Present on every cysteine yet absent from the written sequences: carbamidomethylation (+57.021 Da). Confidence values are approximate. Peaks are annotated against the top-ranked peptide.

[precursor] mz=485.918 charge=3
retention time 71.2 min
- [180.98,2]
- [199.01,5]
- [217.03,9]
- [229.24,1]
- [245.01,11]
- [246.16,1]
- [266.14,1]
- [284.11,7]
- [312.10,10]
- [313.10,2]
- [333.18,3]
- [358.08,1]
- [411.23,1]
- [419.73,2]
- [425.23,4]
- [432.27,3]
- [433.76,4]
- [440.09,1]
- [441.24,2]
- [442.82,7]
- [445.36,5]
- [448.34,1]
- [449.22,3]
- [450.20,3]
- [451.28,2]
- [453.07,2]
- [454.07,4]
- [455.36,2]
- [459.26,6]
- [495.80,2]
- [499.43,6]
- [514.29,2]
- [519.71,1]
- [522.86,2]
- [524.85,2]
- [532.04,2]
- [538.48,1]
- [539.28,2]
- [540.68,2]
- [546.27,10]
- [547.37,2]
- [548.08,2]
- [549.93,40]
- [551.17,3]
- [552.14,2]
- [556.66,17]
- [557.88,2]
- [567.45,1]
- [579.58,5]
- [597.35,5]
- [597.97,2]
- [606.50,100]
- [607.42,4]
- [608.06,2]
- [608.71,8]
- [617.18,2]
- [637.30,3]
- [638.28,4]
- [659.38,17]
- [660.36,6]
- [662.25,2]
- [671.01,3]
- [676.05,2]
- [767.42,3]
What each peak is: {"217.03": "a2", "245.01": "b2", "442.82": "y7²⁺", "459.26": "b4", "499.43": "y8²⁺", "549.93": "y9²⁺", "606.50": "y10²⁺", "671.01": "y11²⁺"}
Leading candidate: DELTIMSKKEYV (confidence 0.99)
Mods: none; Chemical formula: C64H106N14O22S; Monoisotopic mass: 1454.7327 Da; Backbone bonds with an ion: 5 of 11; Protein match: La protein homolog (sla1, P87058); Position in protein: 227-238; Protein's organism: Schizosaccharomyces pombe; Precursor neutral mass: 1454.732 Da; Residues the ladder does not order: M6-V12

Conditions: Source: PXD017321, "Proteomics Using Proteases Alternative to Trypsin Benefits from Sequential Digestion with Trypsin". Sampled organism(s): Schizosaccharomyces pombe OY26. Experimental condition: strain: oy26; material: whole cell lysate; extract: in-gel digest with AspN. The digest was prepared with Asp-N. The measurements used LTQ Orbitrap Elite as the mass spectrometer and CID for fragmentation. The fragment scans are low resolution (about ±0.5 m/z).